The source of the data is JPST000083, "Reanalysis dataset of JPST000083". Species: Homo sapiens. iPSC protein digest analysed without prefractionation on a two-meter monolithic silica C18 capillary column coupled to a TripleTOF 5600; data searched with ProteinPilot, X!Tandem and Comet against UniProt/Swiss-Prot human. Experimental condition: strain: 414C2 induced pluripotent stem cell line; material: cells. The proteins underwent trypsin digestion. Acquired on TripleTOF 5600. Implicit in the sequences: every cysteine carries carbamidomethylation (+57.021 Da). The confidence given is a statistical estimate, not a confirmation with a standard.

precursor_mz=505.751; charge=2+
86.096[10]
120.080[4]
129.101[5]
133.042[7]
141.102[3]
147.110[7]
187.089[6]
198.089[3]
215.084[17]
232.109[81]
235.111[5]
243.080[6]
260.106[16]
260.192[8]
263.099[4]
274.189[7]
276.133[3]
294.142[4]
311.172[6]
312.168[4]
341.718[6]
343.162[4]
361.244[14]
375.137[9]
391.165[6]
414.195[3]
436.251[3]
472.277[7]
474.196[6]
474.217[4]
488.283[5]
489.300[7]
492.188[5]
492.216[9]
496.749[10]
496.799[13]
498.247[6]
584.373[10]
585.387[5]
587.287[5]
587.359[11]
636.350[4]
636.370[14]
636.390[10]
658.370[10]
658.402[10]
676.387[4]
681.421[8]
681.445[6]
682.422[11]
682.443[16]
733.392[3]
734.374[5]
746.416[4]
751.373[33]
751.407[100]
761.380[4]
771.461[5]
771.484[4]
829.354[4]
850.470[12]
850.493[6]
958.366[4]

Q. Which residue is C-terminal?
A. That is lysine (K).

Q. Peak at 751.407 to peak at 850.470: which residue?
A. The spacing of 99.063 matches valine (V), whose residue mass is 99.068.

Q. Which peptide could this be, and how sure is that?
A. CVDFQTLK (secure, 99%)

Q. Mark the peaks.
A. 147.110 = y1, 260.192 = y2, 361.244 = y3, 489.300 = y4, 636.370 = y5, 751.407 = y6, 850.470 = y7, 260.106 = b2, 375.137 = b3, 129.101 = y1-H2O, 472.277 = y4-NH3, 733.392 = y6-H2O, 734.374 = y6-NH3, 133.042 = a1, 232.109 = a2, 496.749 = parent-H2O^2, 276.133 = FQ internal, 86.096 = immonium L/I, 120.080 = immonium F

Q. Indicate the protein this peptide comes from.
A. DNA replication licensing factor MCM5 (MCM5, P33992), residues 221 to 228.

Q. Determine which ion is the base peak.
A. The signal at m/z 751.407 corresponds to y6, namely the last 6 residues (DFQTLK), charge 1+.

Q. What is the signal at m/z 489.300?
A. Peak at m/z 489.300, assigned y4: the last 4 residues (QTLK), charge 1+.

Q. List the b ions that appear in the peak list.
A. b2 and b3.